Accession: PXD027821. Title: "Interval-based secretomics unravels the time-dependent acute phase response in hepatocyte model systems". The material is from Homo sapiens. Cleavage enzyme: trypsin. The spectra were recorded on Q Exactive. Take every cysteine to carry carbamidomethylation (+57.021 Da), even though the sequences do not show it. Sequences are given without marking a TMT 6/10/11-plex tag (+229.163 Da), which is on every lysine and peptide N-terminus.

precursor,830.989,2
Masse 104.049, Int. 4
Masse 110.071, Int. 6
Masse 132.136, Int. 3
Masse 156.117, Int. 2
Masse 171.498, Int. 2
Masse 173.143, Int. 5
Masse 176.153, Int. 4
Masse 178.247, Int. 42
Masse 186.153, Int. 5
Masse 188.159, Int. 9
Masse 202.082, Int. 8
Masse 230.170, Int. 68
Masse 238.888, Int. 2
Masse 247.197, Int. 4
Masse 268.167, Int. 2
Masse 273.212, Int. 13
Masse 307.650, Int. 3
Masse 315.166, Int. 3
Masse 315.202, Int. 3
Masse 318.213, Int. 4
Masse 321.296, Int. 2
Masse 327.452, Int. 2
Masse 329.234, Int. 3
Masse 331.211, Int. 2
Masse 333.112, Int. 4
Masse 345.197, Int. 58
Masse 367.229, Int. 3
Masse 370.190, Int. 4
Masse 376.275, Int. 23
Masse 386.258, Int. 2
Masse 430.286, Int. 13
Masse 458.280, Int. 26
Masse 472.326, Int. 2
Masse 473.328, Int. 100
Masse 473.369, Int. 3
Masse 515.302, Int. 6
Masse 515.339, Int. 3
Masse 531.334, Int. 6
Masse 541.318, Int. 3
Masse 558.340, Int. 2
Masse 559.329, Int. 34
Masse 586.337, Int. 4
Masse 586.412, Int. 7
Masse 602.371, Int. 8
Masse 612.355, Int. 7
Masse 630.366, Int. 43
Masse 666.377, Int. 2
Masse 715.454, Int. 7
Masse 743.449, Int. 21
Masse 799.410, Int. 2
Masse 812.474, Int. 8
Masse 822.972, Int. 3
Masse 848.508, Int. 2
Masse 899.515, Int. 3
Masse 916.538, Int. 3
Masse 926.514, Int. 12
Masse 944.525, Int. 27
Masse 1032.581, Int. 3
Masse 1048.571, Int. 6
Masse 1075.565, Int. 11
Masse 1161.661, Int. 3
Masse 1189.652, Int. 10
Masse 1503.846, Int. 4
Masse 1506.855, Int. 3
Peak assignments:
m/z 473.328: y2
m/z 230.170: tag ion
m/z 345.197: b1
m/z 630.366: b4
m/z 559.329: b3
m/z 944.525: b7
m/z 458.280: b2
m/z 376.275: y1
m/z 743.449: b5
m/z 430.286: a2
m/z 926.514: b7-H2O
m/z 1075.565: b8
m/z 602.371: a4
m/z 812.474: b6-H2O
m/z 202.082: int SN
m/z 612.355: b4-H2O
m/z 715.454: a5
m/z 586.412: y3
m/z 531.334: a3
m/z 541.318: b3-H2O
m/z 315.166: int LSN
Proposed peptide: DLTALSNMLPK
Probability: 0.99
Monoisotopic mass: 1659.9635 Da | Matched intensity: 71% | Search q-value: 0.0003 | Species: Homo sapiens | Residues whose order the peaks leave open: S6-N7